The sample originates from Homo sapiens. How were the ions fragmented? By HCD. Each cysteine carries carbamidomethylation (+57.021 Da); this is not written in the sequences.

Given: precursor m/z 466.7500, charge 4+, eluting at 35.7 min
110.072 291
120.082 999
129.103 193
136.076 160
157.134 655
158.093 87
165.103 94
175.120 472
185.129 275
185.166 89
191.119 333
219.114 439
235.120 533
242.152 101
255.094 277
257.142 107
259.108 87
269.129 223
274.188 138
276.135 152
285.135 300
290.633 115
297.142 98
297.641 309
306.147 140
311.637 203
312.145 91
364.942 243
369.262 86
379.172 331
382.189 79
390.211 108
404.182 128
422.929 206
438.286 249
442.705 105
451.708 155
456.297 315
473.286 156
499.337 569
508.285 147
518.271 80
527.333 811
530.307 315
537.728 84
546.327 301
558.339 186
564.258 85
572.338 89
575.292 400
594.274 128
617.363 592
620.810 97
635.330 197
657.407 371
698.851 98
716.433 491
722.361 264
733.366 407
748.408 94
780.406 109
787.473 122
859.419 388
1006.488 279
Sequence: RVLSAPPHFHFGQTNR
Estimated confidence: 0.99
Other contenders: n/a
Mods: none
Calculated mass: 1862.9652 Da
Error: +3.0 ppm
Explained intensity: 35%
Bond coverage: 11 of 15
Species: Homo sapiens
Stretches of unproven order: R1-L3, P7-H8, T14-N15
Ion assignments:
175.12  y1
390.21  y3
518.27  y4
575.29  y5
722.36  y6
859.42  y7
1006.49  y8
620.81  y10²⁺
369.26  b3
456.30  b4
527.33  b5
158.09  y1-NH3
438.29  b4-H2O
499.34  a5
382.19  internal PHF
110.07  imm H
120.08  imm F